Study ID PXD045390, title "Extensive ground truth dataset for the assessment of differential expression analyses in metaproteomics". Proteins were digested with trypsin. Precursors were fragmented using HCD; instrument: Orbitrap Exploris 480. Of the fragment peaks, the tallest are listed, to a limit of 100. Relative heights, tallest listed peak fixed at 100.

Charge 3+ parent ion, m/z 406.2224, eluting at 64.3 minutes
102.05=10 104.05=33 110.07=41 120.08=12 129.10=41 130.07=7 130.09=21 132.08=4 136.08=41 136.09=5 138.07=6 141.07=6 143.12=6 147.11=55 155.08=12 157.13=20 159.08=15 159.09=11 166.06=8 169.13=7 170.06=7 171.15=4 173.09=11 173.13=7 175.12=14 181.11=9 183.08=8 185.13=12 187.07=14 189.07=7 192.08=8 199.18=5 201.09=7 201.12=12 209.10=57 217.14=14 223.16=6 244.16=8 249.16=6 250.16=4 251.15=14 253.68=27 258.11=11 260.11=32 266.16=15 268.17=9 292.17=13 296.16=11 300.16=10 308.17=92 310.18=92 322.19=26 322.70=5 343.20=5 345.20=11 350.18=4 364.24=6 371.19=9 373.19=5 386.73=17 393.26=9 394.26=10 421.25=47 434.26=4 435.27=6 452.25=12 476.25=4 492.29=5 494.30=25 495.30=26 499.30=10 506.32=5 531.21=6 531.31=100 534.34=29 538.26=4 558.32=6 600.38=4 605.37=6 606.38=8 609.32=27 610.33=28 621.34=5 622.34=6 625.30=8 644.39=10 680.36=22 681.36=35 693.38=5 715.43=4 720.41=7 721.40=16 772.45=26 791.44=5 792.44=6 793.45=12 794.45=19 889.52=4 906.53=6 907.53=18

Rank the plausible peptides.
EAIMGAIPMKR (confidence 99%)

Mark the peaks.
a1 102.05, immonium M 104.05, a2 173.09, y1 175.12, b2-H2O 183.08, b2 201.09, y4++ 266.16, b3-H2O 296.16, y5++ 322.70, y7++ 386.73, y3 434.26, y8++ 452.25, y4 531.31, y5 644.39, y6 715.43, y7 772.45
Likely also present: VAHIIADAIYK, 3+, precursor 405.23. Ions: y1 147.11, b3 308.17, y2 310.18, b4 421.25, y4 494.30, b5 534.34, b6 605.37, y5 609.32, y6 680.36, b7 720.41, b8 791.44, y7 793.45, y8 906.53